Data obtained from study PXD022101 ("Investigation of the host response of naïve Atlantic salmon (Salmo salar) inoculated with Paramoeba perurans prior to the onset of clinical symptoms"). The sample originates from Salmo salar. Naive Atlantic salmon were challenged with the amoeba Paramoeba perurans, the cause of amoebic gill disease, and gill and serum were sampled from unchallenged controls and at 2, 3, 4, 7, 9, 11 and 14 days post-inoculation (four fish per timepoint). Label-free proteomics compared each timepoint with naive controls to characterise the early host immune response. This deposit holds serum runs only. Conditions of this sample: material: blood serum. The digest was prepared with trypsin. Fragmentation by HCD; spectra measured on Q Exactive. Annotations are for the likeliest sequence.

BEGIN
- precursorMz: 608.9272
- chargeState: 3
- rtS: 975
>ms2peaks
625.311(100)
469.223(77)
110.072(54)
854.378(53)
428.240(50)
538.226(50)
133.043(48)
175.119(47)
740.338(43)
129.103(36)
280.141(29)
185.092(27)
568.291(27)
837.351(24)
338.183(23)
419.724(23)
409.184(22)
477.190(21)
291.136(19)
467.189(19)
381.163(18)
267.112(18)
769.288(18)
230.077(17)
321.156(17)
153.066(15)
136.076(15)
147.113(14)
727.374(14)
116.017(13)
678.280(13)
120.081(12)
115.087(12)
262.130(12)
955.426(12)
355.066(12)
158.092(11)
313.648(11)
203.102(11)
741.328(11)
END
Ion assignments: 625.311: y5; 469.223: y3; 110.072: imm. H; 854.378: y7; 538.226: b5; 133.043: imm. C(cam); 175.119: y1; 740.338: y6; 280.141: b3; 185.092: int. TT-H2O; 568.291: y4; 837.351: y7-NH3; 338.183: y2; 409.184: b4; 477.190: b9-H2O++; 467.189: int. AHEE; 769.288: b7; 230.077: int. ND; 321.156: y2-NH3; 136.076: imm. Y; 115.087: a2; 262.130: b3-H2O; 955.426: y8; 158.092: y1-NH3; 203.102: int. TT
Match: AAHEEAC(cam)TTNDGVMYR 0.99
Modifications: carbamidomethylation on C7 | Precursor mass error: +1.7 ppm | Share of listed intensity explained: 74% | Bond coverage: 12 of 15 | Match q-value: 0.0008 | Cleavage: one end was not made by the enzyme | Residues whose order the peaks leave open: A1-H3, A6-C7